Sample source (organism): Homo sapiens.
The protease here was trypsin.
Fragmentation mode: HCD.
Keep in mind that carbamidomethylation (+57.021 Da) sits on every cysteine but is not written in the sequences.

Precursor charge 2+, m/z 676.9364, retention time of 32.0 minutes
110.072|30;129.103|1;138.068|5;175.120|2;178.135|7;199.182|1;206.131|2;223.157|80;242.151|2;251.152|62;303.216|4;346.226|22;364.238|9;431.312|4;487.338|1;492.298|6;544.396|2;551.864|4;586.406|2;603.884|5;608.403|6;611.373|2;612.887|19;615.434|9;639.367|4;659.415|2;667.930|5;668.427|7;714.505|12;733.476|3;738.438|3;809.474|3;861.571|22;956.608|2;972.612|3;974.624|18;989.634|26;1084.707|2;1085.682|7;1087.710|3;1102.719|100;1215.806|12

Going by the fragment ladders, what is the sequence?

With a charge of 2+, the precursor at m/z 676.9364 amounts to 1351.858 Da as a neutral molecule.

The y series goes from the C-terminus, and its starting value is water plus a proton (19.018):
y2 303.216: +284.198 = maybe K + R; order not shown
y3 431.312: +128.096 = K
y4 544.396: +113.084 = L/I
y5 615.434: +71.038 = A
y6 714.505: +99.071 = V
y7 861.571: +147.066 = F
y8 989.634: +128.063 = Q
y9 1102.719: +113.085 = L/I
y10 1215.806: +113.087 = L/I
MH+ minus the last y ion: 137.06 = H

For the b series, read from the N-terminus and start from a proton (1.007):
b2 251.152: +250.145 = maybe H + L/I; order not shown
b3 364.238: +113.086 = L/I
b4 492.298: +128.060 = Q
b5 639.367: +147.069 = F
b6 738.438: +99.071 = V
b7 809.474: +71.036 = A

Combined: HLLQFVALK[284.198 Da]. These steps give only the mass of each gap. Any L could be I.

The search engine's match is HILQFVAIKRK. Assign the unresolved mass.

RK accounts for the 284.198 gap (calc. 284.196).
Calculated mass 1351.845 Da; observed 1351.858 Da.

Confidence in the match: 99%
Identified fragments: 303.216 y2, 431.312 y3, 544.396 y4, 615.434 y5, 714.505 y6, 861.571 y7, 989.634 y8, 1102.719 y9, 551.864 y9^2, 1215.806 y10, 608.403 y10^2, 251.152 b2, 364.238 b3, 492.298 b4, 639.367 b5, 738.438 b6, 809.474 b7, 603.884 b10^2, 129.103 y1-H2O, 972.612 y8-NH3, 1085.682 y9-NH3, 346.226 b3-H2O, 223.157 a2, 611.373 a5, 667.930 precursor-H2O^2, 668.427 precursor-NH3^2, 242.151 internal LQ, 110.072 immonium H